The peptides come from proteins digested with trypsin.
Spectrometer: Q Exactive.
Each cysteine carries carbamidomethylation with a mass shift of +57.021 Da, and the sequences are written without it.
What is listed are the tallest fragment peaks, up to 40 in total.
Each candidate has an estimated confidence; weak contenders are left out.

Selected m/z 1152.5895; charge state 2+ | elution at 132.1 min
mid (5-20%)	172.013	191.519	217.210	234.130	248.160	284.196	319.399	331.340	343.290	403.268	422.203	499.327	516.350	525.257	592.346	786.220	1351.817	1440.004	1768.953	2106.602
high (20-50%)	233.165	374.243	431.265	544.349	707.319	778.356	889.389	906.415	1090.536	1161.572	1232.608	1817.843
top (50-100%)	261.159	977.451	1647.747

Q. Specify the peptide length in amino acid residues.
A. 22 residues.

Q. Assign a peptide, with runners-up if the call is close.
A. IFLLGLGDNEAAIAQASNEETK
Probability: 0.99

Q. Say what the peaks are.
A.
b2+	261.159
y9+	977.451
y16+	1647.747
y7+	778.356
y6+	707.319
b3+	374.243
y11+	1161.572
y18+	1817.843
y10+	1090.536
FLLG internal	431.265
y12+	1232.608
b5+	544.349
y8-NH3+	889.389
y8+	906.415
a2+	233.165
LLG internal	284.196
y2+	248.160
a5+	516.350

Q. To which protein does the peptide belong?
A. Signal recognition particle subunit SRP68 (SRP68, A0A671YGS2), residues 279 to 300.

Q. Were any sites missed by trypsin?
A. Missed sites: 0.

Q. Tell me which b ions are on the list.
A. b2, b3 and b5.

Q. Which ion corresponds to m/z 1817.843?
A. The ion at m/z 1817.843 is y18+, corresponding to the last 18 residues (GLGDNEAAIAQASNEETK), charge 1+.